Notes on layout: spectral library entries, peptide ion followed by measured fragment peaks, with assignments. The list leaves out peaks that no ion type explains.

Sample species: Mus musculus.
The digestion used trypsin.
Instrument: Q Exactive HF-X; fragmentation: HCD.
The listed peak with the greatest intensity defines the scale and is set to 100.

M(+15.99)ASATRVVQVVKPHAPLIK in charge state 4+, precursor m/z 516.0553
147.1127 73 y1
155.0814 16 b2-CH4SO
191.0847 52 a2
219.0799 31 b2
260.1968 28 y2
388.2442 32 y7^2
470.3369 30 y4
500.0556 91 prec-CH4SO^4
500.3080 100 prec-CH4SO^4+i
511.7993 11 prec-NH3^4
541.3699 23 y5
586.0413 33 y16^3
606.8752 14 y11-NH3^2
615.0476 51 y17^3
615.3823 69 y17^3+i
629.3802 13 int. PHAPLI
638.7241 18 y18^3
678.4297 18 y6
775.4820 74 y7
Probability: 99%

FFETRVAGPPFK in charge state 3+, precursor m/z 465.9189
101.0714 3 int. AG-CO
120.0809 100 imm(F)
129.0658 3 int. AG
129.1022 15 y1-H2O
130.0861 8 y1-NH3
143.1178 2 int. VA-CO
147.1125 14 y1
171.1126 2 int. VA
228.1342 6 int. VAG
267.1489 20 a2
391.2329 5 y3
486.7854 13 y9^2
542.2983 6 y10-H2O^2
545.3072 4 y5
551.3066 27 y10^2
616.3376 4 y6
624.8393 29 y11^2
762.3870 3 b6-H2O
908.4565 2 b8
1074.5649 3 a10
1102.5627 3 b10
Probability: 99%

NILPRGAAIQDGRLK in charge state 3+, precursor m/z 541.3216
129.1025 88 y1-H2O
130.0860 20 y1-NH3
147.1124 30 y1
200.1392 89 a2
228.1334 31 b2
473.3147 22 y4
588.3451 23 y5
689.3975 26 y13-NH3^2
697.9156 100 y13^2
716.4024 43 y6
793.4632 20 b8
Probability: 99%